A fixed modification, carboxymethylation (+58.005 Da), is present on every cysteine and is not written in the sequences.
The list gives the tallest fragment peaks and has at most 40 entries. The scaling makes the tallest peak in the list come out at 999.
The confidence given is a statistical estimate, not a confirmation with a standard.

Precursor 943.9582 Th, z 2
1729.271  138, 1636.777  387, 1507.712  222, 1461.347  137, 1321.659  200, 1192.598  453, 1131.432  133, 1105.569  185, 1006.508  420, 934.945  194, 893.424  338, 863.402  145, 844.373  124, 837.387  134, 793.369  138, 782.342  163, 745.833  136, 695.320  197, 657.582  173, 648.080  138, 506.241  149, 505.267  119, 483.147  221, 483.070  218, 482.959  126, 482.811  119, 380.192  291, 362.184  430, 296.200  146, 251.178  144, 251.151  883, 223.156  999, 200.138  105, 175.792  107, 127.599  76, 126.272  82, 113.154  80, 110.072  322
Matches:
  HIEWESVLTNTAGCLR, 99%
Monoisotopic mass: 1885.8992 Da; Intensity explained: 68%; Bonds covered: 8 of 15; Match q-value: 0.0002; Organism: Homo sapiens; Measured neutral mass: 1885.902 Da; Order not shown by the fragments: H1-I2, T9-A12, G13-R16
Peak labels: {"immonium H": 110.07, "a2": 223.16, "b2": 251.15, "b3-H2O": 362.18, "b3": 380.19, "y4": 506.24, "b5": 695.32, "b6": 782.34, "b7-H2O": 863.40, "y8": 893.42, "p-H2O++": 934.95, "y9": 1006.51, "y10": 1105.57, "y11": 1192.60, "y12": 1321.66, "y13": 1507.71, "y14": 1636.78}

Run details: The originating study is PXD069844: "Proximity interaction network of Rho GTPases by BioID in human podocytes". The sample was sourced from Homo sapiens. Recorded for this sample: material: immortalized podocytes, streptavidin pulldown; treatment: BioID bait Rac1; genotype: wild type. The peptides result from digestion with trypsin. Which instrument? Orbitrap Fusion.